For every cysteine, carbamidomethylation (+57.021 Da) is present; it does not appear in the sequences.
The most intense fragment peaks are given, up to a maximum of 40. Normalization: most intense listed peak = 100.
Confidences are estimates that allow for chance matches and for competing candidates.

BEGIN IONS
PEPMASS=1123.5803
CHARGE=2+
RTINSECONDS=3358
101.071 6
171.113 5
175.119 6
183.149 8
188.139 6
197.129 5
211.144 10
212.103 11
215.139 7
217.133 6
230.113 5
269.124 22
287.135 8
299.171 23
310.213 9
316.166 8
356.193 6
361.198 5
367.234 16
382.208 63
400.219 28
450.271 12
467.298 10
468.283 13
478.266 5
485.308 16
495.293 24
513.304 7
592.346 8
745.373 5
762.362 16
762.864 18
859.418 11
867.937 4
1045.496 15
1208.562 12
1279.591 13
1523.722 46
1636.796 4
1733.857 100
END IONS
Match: LGQTIPLPFAYWNQQQWR, 99%
Modifications: none
Elemental formula: C107H152N28O26
Monoisotopic mass: 2245.1433 Da
Neutral mass: 2245.146 Da
Stretches of unproven order: L1-G2, P8-F9
Annotated peaks: y1+ +R 175.119, y2+ +W 361.198, y5+ +QQQ 745.373, y6+ +N 859.418, y7+ +W 1045.496, y8+ +Y 1208.562, y9+ +A 1279.591, y11+ +PF 1523.722, y11++ 762.362, y12+ +L 1636.796, y13+ +P 1733.857, b2+ +LG 171.113, b3+ +Q 299.171, b4+ +T 400.219, b5+ +I 513.304, b4-H2O+ 382.208, b5-H2O+ 495.293, b6-H2O+ 592.346, a5+ 485.308, IP-CO internal 183.149, TI-H2O internal 197.129, IP internal 211.144, QT-H2O internal 212.103, TI internal 215.139, QT internal 230.113, GQT-H2O internal 269.124, GQT internal 287.135, PFA internal 316.166, imm Q 101.071, y11++ isotope 762.864

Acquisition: The sample: run type: standard. Fragmented using HCD. Source: synthetic peptides.